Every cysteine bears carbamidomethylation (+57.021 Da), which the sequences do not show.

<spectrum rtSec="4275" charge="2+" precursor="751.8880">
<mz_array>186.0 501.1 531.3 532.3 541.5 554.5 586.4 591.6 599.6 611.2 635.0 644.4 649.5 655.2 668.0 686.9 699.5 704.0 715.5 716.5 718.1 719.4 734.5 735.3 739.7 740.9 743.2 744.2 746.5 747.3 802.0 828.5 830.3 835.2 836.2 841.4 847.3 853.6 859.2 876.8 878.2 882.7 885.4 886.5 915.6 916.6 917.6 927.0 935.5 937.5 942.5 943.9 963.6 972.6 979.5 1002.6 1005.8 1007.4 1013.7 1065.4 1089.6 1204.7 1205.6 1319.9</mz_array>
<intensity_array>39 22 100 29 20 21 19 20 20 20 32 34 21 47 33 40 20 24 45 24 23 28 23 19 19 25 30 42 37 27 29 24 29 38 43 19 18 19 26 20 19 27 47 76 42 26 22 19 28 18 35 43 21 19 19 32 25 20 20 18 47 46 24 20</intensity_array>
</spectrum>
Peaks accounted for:
  531.3 y5
  644.4 y6 +L
  715.5 y7 +A
  828.5 y8 +L
  915.6 y9 +S
  1002.6 y10 +S
  1089.6 y11 +S
  1204.7 y12 +D
  186.0 b2 +GQ
  972.6 b10
  841.4 b9-H2O
  743.2 precursor-H2O++
  532.3 y5 M+1
  716.5 y7 M+1
  916.6 y9 M+1
  1205.6 y12 M+1
Proposed peptides: {"GQLDSSSLALPSEAK": 0.99}
Modifications: none
Error: -0.6 ppm
Cleavages seen: 9 of 14
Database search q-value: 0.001
Organism: Homo sapiens
Cleavage: one end was not made by the enzyme
Stretches of unproven order: G1-Q2, P11-K15

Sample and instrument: Sample from Homo sapiens. The sample: strain: HEK293 Flp-In T-REx; material: centrosome-nucleus complexes; extract: streptavidin pull-down (BioID). For digestion, trypsin was used. Fragmentation: CID; instrument: Orbitrap Fusion. Fragment masses are of low resolution, good to about 0.5 m/z.